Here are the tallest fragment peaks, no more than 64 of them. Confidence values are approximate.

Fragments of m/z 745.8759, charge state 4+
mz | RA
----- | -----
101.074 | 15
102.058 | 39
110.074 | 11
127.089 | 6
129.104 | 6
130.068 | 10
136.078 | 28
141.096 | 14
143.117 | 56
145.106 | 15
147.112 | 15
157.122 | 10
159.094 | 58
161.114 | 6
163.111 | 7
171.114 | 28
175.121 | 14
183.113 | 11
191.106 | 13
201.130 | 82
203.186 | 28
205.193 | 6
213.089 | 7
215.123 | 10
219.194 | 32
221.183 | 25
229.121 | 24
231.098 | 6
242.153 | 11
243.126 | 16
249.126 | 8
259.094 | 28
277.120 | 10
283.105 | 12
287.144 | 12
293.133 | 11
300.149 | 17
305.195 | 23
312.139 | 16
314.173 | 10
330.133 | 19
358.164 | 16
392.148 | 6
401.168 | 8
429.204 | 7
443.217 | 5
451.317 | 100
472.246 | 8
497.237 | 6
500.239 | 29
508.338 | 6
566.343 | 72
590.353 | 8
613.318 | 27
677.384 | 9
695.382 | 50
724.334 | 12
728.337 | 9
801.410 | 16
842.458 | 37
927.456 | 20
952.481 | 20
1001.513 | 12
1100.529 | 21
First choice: AVEEAIQWLEGNQLAEVEEFEDK(+304.21) - probable
Residues whose order the peaks leave open: A1-V2, Q7-W8, L9-V17
Marked peaks: y1 451.317, y2 566.343, y3 695.382, y4 842.458, y6 1100.529, b2 171.114, b4 429.204, b5 500.239, b6 613.318, b8 927.456, y3-H2O 677.384, a2 143.117, internal-EE-CO 231.098, internal-EE 259.094, internal-EF 277.120, internal-EAI 314.173, internal-FED 392.148, W immonium 159.094

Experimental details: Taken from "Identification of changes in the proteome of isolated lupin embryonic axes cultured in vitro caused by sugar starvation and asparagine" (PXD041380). Species in the dataset: Lupinus albus and Lupinus mutabilis. Sample conditions: material: embryonic axes; time: 96 h in vitro culture; medium: Heller medium. The digest was prepared with trypsin. The spectra were recorded on Q Exactive.